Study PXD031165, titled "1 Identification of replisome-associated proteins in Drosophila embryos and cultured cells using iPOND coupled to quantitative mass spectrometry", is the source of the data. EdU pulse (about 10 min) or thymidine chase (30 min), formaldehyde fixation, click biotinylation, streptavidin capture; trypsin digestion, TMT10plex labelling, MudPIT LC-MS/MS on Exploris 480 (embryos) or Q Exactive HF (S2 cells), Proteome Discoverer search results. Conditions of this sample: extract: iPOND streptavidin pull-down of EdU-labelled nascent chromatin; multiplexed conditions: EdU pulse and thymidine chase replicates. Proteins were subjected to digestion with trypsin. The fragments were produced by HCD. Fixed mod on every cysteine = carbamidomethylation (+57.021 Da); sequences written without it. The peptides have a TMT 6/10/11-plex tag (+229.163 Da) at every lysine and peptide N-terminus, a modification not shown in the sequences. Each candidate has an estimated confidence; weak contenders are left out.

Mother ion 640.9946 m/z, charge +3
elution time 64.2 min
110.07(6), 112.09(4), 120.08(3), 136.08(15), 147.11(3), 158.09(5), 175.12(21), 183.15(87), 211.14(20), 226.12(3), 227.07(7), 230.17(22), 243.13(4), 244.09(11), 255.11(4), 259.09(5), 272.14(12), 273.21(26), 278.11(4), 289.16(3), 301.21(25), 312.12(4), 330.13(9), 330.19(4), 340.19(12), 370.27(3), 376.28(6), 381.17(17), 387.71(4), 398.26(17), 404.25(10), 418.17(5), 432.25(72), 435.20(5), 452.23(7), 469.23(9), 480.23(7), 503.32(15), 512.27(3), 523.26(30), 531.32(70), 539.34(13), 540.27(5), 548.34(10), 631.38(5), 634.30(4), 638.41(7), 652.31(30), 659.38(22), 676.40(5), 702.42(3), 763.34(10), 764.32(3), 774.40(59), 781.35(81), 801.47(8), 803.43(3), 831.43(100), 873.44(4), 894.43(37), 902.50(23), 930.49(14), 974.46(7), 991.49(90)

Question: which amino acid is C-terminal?
R, that is, arginine.

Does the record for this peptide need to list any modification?
No, nothing to report.

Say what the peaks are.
{"y1": 175.12, "y2": 289.16, "y3": 452.23, "y4": 523.26, "y5": 652.31, "y6": 781.35, "y7": 894.43, "y8": 991.49, "b1": 301.21, "b2": 432.25, "b3": 531.32, "b4": 659.38, "b5": 774.40, "b6": 831.43, "b7": 930.49, "y1-NH3": 158.09, "y2-NH3": 272.14, "y3-NH3": 435.20, "y5-H2O": 634.30, "y6-H2O": 763.34, "y6-NH3": 764.32, "y8-NH3": 974.46, "a1": 273.21, "a2": 404.25, "a3": 503.32, "a4": 631.38, "a6": 803.43, "a7": 902.50, "internal-PI-CO": 183.15, "internal-PI": 211.14, "internal-IE": 243.13, "internal-QD": 244.09, "internal-EE": 259.09, "internal-YN": 278.11, "internal-EEA-H2O": 312.12, "internal-EEA": 330.13, "internal-PIE": 340.19, "internal-PIEE": 469.23, "internal-PIEEA": 540.27, "imm(R-NH3)": 112.09, "imm(Y)": 136.08, "intact tag": 230.17}

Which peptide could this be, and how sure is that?
AMVQDGVPIEEAYNR
Probability correct: 0.99

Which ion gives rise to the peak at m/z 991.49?
mz=991.49; ion=y8; description=the last 8 residues (PIEEAYNR), charge 1+

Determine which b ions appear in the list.
b1, b2, b3, b4, b5, b6 and b7.

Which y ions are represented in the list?
y1, y2, y3, y4, y5, y6, y7 and y8.